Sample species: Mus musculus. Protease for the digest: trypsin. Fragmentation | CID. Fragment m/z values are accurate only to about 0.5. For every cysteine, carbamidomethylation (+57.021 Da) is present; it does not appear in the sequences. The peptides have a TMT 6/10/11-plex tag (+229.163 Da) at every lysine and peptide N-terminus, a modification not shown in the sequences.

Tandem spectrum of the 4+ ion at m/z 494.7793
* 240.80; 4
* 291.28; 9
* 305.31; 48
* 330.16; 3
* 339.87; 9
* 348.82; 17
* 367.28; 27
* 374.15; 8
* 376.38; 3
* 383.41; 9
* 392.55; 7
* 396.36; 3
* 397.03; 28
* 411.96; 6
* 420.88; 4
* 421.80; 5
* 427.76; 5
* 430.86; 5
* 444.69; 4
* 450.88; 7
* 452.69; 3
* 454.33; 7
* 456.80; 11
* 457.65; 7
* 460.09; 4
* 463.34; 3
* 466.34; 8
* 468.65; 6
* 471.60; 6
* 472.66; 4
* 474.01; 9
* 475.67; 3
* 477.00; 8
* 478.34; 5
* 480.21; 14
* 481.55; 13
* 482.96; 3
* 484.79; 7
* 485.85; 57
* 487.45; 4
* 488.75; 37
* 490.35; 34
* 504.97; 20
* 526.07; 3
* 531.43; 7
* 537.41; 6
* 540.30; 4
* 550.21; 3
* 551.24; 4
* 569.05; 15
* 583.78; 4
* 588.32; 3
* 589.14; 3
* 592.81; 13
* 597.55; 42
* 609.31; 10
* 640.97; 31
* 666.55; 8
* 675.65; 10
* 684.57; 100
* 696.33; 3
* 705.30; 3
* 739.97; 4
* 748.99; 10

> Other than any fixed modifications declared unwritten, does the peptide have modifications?
No, there is none to report.

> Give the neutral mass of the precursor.
A neutral mass of 1975.088 Da follows from (m/z − 1.00728) × 4.

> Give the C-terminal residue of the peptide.
It is lysine (K).

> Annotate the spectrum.
y1 +K	376.38
y4²⁺ +IFR	397.03
y6²⁺ +TD	504.97
y7²⁺ +Q	569.05
y8²⁺ +G	597.55
y9²⁺ +S	640.97
y10²⁺ +S	684.57
y10³⁺	456.80
y11²⁺ +E	748.99
b1 +H	367.28
b2 +L	480.21
b3 +E	609.31
b3²⁺	305.31
b4 +S	696.33
b4²⁺	348.82
b9²⁺	592.81
precursor-H2O⁴⁺	490.35

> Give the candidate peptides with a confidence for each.
HLESSGQTDIFRK (prob. 99%)

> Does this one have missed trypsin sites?
1, C-terminal to R12.

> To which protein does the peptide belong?
Spermatogenesis-defective protein 39 homolog (Vipas39, Q8BGQ1), residues 307 to 319.